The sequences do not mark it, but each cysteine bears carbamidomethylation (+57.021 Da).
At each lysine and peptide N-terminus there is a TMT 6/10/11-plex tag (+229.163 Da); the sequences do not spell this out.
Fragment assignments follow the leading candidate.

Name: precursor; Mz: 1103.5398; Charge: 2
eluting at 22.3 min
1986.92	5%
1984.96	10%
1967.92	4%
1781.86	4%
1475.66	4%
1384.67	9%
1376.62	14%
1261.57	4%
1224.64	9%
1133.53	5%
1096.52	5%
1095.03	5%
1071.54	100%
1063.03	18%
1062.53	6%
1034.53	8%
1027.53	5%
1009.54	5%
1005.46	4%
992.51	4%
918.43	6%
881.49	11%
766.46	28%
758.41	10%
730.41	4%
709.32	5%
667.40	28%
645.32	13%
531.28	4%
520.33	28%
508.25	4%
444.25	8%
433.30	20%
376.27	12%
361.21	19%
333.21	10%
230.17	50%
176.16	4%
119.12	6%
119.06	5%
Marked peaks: 230.17 -> cleaved tag, 333.21 -> a1, 361.21 -> b1, 376.27 -> y1, 433.30 -> y2, 444.25 -> b2-CH4SO, 508.25 -> b2, 520.33 -> y3, 531.28 -> b3-CH4SO, 645.32 -> b4-CH4SO, 667.40 -> y4, 709.32 -> b4, 758.41 -> b5-CH4SO, 766.46 -> y5, 881.49 -> y6, 918.43 -> b6-CH4SO, 1005.46 -> b7-CH4SO, 1009.54 -> y7, 1071.54 -> precursor-CH4SO 2+, 1095.03 -> precursor-NH3 2+, 1133.53 -> b8-CH4SO, 1224.64 -> y9, 1376.62 -> b10-CH4SO, 1384.67 -> y10, 1781.86 -> y14-CH4SO
Putative peptide: MM(+15.99)SNLCSQQDVFSGK (0.95)
Calculated monoisotopic mass: 2205.0634 Da; Precursor mass error: +0.8 ppm; Explained intensity: 82%; Bonds covered: 12 of 14; Protein match: Albumin (ALB, P19121); Location: 288-302; Measured neutral mass: 2205.065 Da; Order not shown by the fragments: S3-N4, S7-Q8

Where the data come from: Taxon: Gallus gallus. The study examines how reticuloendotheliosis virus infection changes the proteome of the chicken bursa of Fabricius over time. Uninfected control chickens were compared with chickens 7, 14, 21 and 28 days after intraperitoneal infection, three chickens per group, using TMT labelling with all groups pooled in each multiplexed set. Sample details: strain: specific-pathogen-free chicken; material: bursa of Fabricius; fraction: 8. The proteins had been digested by trypsin. Mass spectrometer: Q Exactive Plus. Fragmentation method: HCD.